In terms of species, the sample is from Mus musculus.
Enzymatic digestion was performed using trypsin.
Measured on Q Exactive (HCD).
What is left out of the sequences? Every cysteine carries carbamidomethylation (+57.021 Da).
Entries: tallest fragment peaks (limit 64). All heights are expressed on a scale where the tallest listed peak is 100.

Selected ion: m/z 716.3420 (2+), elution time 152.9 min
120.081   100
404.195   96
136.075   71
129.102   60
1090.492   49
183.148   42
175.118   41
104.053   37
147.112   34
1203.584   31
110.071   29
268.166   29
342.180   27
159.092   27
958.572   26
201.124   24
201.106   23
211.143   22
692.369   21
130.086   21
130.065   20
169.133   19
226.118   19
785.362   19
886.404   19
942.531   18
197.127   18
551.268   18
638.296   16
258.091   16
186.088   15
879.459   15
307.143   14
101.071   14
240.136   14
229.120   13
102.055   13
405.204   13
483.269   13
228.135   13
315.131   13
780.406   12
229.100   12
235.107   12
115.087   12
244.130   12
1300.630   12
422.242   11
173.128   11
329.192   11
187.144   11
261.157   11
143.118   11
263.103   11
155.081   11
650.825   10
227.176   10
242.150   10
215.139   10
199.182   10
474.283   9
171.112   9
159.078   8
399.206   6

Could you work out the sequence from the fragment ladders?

From precursor m/z 716.3420 and charge 2+, the neutral mass comes to 1430.669 Da.

In the y series, reading runs from the C-terminus and begins at water plus a proton (19.018):
y1 147.112: +128.094 = K
y2 307.143: +160.031 = C(+57.02)
y3 404.195: +97.052 = P
y4 551.268: +147.073 = F
y5 638.296: +87.028 = S
y6 785.362: +147.066 = F
y7 886.404: +101.042 = T
y9 1090.492: +204.088 = a gap, perhaps F + G
y10 1203.584: +113.092 = L/I
y11 1300.630: +97.046 = P
Going from the last y ion to the whole peptide (MH+): 131.05 = M

b ladder, starting at 1.007 for a proton, read from the N-terminus:
b2 229.100: +228.093 = a gap, perhaps D + L/I, or E + V, or M + P, or N + N
b3 342.180: +113.080 = L/I
b4 399.206: +57.026 = G

Joining the ladders at b 399.206 and y 886.404: 147.07 = F

The matched peptide is MPLGFTFSFPCK, calculated mass 1430.673 Da. The mass differences alone cannot distinguish L from I.

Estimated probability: 99%
Ions assigned: imm(M) = 104.053; imm(F) = 120.081; y1-H2O+ = 129.102; y1-NH3+ = 130.086; y1+ = 147.112; a2+ = 201.106; b2+ = 229.100; int PLG = 268.166; y2+ = 307.143; b3+ = 342.180; b4+ = 399.206; y3+ = 404.195; y4+ = 551.268; y5+ = 638.296; y11++ = 650.825; y6+ = 785.362; y7+ = 886.404; y9+ = 1090.492; y10+ = 1203.584; y11+ = 1300.630